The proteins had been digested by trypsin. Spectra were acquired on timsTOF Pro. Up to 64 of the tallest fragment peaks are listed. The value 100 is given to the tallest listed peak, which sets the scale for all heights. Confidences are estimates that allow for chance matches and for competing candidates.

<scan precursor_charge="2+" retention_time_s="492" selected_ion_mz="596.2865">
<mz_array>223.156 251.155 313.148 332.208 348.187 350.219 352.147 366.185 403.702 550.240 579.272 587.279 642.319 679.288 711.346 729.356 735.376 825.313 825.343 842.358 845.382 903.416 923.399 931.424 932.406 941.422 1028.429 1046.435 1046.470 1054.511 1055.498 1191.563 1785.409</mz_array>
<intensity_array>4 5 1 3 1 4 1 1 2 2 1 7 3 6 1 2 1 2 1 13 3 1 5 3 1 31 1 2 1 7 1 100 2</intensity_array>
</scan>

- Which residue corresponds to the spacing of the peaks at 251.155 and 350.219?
  The separation is 99.064, consistent with valine (V) at residue mass 99.068.

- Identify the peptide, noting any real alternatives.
  HLVYESDSNK (0.99)

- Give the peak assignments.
  348.187	y3
550.240	y5
679.288	y6
842.358	y7
941.422	y8
1054.511	y9
251.155	b2
350.219	b3
642.319	b5
729.356	b6
931.424	b8
825.313	y7-NH3
923.399	y8-H2O
332.208	b3-H2O
711.346	b6-H2O
1028.429	b9-NH3
223.156	a2
903.416	a8
587.279	precursor-H2O++
1191.563	precursor

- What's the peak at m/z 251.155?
  Ion b2 is the peak at m/z 251.155: the first 2 residues (HL), charge 1+.

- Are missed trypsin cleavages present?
  Count: 0.